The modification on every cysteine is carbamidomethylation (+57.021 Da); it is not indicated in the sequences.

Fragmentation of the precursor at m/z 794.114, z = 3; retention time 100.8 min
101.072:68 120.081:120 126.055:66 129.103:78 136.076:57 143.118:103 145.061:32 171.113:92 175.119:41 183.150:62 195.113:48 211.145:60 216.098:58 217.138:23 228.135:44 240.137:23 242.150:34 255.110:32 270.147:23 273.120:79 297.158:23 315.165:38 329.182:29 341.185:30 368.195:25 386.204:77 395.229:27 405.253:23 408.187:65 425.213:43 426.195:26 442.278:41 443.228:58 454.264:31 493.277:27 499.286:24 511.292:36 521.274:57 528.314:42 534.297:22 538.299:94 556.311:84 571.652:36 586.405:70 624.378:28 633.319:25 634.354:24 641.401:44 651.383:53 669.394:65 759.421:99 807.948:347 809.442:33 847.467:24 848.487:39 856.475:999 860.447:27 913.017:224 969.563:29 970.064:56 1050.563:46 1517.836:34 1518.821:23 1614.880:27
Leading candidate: GLGSQILPPPIEKSDFDKVIAR (0.99)
Modifications: none | Formula: C108H178N28O32 | Bonds covered: 11 of 21 | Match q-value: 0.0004 | Protein match: Vesicle-fusing ATPase (AXG93_1847s1450, A0A176VH70) | Species: Marchantia polymorpha | Residues the ladder does not order: G1-L2, P10-K13, S14-D17, K18-A21
Marked peaks: y1 = 175.119 | y5 = 586.405 | y9 = 1050.563 | y13 = 1517.836 | y13++ = 759.421 | y14 = 1614.880 | y14++ = 807.948 | y15++ = 856.475 | y16++ = 913.017 | y17++ = 969.563 | b2 = 171.113 | b3 = 228.135 | b4 = 315.165 | b5 = 443.228 | b6 = 556.311 | b7 = 669.394 | y15-H2O++ = 847.467 | b4-H2O = 297.158 | b5-H2O = 425.213 | b5-NH3 = 426.195 | b6-H2O = 538.299 | b7-H2O = 651.383 | a2 = 143.118 | a6 = 528.314 | a7 = 641.401 | internal-GS = 145.061 | internal-LP-CO = 183.150 | internal-PP = 195.113 | internal-LP = 211.145 | internal-SQ = 216.098 | internal-QI = 242.150 | internal-GSQ-H2O = 255.110 | internal-GSQ = 273.120 | internal-SQI = 329.182 | internal-LGSQ = 386.204 | internal-LPPP = 405.253 | internal-PPPIE = 534.297 | immonium Q = 101.072 | immonium F = 120.081 | y17++ isotope = 970.064

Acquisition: The biological source of the sample is Marchantia polymorpha. Proteolysis: trypsin. Mass spectrometer Q Exactive, fragmentation HCD.